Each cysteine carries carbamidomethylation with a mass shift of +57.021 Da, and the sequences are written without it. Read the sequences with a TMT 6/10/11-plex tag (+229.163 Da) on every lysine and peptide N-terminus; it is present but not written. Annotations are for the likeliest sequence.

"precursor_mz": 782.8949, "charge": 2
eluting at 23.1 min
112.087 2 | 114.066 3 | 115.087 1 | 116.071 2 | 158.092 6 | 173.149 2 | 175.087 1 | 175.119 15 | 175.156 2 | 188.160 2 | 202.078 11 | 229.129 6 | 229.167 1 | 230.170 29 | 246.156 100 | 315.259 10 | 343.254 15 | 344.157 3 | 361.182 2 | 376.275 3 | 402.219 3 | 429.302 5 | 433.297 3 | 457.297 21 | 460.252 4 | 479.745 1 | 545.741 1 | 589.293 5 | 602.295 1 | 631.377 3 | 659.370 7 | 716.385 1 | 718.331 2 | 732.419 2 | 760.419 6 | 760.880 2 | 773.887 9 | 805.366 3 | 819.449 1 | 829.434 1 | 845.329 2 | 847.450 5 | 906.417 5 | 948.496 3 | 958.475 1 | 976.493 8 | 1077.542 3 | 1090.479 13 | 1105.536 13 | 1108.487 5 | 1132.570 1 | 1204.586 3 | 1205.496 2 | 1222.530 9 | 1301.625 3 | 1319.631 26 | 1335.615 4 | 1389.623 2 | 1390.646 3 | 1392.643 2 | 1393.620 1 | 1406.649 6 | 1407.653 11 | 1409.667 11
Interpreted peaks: y2 at 246.156, cleaved tag at 230.170, b9 at 1319.631, b2 at 457.297, b1 at 343.254, y1 at 175.119, y9-18 at 1090.479, b7 at 1105.536, a1 at 315.259, precursor-18^2 at 773.887, y10 at 1222.530, b6 at 976.493, b3 at 659.370, b4 at 760.419, y1-17 at 158.092, y2-17 at 229.129, y5 at 589.293, y9 at 1108.487, y8 at 906.417, a2 at 429.302, b5 at 847.450, y4 at 460.252, b9-18 at 1301.625, y7 at 805.366, y3-17 at 344.157, a7 at 1077.542, a6 at 948.496, a3 at 631.377, y3 at 361.182, immonium R-17 at 112.087, y6 at 718.331, a4 at 732.419, y10-17 at 1205.496, b5-18 at 829.434, y9-18^2 at 545.741, b6-18 at 958.475
Suggested sequence: LNW(ox)TSEEVDAR - good
Theoretical neutral mass: 1563.7732 Da
Precursor mass error: +1.3 ppm
Share of listed intensity explained: 80%
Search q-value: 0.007

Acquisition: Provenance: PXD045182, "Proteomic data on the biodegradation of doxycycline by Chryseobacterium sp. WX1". The sample material stems from Chryseobacterium sp. P567. Sample conditions: strain: WX1; material: cells; time: 24 h; medium: doxycycline degradation medium. Proteolysis was carried out with trypsin. Note that the data were acquired on Orbitrap Exploris 480 with HCD fragmentation.